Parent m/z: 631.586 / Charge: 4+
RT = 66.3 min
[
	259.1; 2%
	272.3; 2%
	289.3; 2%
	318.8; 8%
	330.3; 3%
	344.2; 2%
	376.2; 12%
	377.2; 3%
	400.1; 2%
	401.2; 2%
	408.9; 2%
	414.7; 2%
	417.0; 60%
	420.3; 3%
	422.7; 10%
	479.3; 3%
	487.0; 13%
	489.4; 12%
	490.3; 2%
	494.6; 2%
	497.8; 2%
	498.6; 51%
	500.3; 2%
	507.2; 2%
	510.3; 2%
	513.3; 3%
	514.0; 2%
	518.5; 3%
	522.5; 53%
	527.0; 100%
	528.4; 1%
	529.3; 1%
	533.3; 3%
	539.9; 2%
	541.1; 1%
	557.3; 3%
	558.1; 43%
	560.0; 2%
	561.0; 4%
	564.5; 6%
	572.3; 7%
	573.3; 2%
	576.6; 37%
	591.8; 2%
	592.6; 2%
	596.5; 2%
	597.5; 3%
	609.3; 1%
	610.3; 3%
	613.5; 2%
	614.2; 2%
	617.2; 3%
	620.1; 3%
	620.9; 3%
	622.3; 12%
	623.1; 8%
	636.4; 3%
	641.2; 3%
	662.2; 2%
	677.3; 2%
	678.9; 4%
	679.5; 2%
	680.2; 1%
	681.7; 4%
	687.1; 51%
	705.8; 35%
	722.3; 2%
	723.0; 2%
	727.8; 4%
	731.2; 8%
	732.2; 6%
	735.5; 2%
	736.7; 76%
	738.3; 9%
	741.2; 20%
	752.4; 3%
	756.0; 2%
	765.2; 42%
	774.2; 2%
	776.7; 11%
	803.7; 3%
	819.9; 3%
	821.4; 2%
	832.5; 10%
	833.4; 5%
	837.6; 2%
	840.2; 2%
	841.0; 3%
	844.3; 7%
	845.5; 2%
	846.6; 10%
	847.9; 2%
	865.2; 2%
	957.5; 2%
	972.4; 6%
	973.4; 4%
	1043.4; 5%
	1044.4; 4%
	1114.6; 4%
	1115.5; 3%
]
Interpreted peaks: 376.2 (y1); 377.2 (y1 M+1); 417.0 (y5²⁺); 422.7 (b6²⁺); 487.0 (b7²⁺); 489.4 (y2); 490.3 (y2 M+1); 527.0 (y7²⁺); 558.1 (b9²⁺); 576.6 (y8²⁺); 622.3 (b10²⁺); 636.4 (y3); 687.1 (b11²⁺); 705.8 (y10²⁺); 731.2 (b5); 736.7 (b12²⁺); 741.2 (y11²⁺); 765.2 (b13²⁺); 776.7 (y12²⁺); 832.5 (y5); 833.4 (y5 M+1); 844.3 (b6); 845.5 (b6 M+1); 846.6 (b14²⁺); 972.4 (b7); 973.4 (b7 M+1); 1043.4 (b8); 1044.4 (b8 M+1); 1114.6 (b9); 1115.5 (b9 M+1)
Match: [+229.1629]-DVDDGLQAAEEVGYPVM[+15.9949]IK[+229.1629] (99%)
Modifications: a TMT 6/10/11-plex tag on the N-terminus, oxidation on M17 and a TMT 6/10/11-plex tag on K19; Calculated mass: 2522.2980 Da; Bond coverage: 13 of 18; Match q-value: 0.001; Source protein: Acetyl-CoA carboxylase 1 (ACACA, Q13085); Residues: 293-311; Observed mass: 2522.315 Da

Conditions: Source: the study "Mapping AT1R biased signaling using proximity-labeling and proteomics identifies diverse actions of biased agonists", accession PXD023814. Sample: Homo sapiens. Proteins were proteolysed with trypsin. Fragmentation | CID. The fragment scans are low resolution (about ±0.5 m/z).